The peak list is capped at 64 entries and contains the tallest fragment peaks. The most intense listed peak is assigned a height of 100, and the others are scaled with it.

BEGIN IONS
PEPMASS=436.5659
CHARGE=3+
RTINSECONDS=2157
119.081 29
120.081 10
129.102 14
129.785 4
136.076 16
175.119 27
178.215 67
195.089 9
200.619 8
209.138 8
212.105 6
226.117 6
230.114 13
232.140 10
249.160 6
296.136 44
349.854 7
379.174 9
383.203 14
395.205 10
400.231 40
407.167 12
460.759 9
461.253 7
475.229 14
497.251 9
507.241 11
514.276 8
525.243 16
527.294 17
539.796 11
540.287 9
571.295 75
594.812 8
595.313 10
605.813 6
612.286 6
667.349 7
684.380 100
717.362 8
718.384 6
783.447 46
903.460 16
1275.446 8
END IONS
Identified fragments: {"175.119": "y1", "400.231": "y3", "200.619": "y3++", "514.276": "y4", "571.295": "y5", "684.380": "y6", "783.447": "y7", "460.759": "y8++", "539.796": "y10++", "230.114": "b2", "525.243": "b5", "383.203": "y3-NH3", "497.251": "y4-NH3", "667.349": "y6-NH3", "594.812": "y11-H2O++", "595.313": "y11-NH3++", "212.105": "b2-H2O", "195.089": "internal GH", "226.117": "internal PQ", "296.136": "internal TGH", "395.205": "internal TGHV"}
Peptide call: TQTGHVLGNPQR, almost certain, 99%
Modified residues: none | Monoisotopic mass: 1306.6742 Da | Precursor error: +1.3 ppm | Bond coverage: 8 of 11 | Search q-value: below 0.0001 | Organism: Homo sapiens

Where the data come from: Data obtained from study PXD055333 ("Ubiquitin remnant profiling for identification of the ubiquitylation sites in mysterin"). Sample from Homo sapiens. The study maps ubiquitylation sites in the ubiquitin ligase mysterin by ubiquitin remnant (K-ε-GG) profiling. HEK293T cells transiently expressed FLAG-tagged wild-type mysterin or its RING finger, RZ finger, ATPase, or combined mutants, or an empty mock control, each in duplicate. The sample: strain: HEK293T; material: cells; genotype: mysterin RZ finger mutant (H4509A) overexpression; extract: K-ε-GG ubiquitin remnant peptide enrichment. The proteins underwent trypsin digestion. Mass spectrometer Orbitrap Fusion Lumos, fragmentation HCD.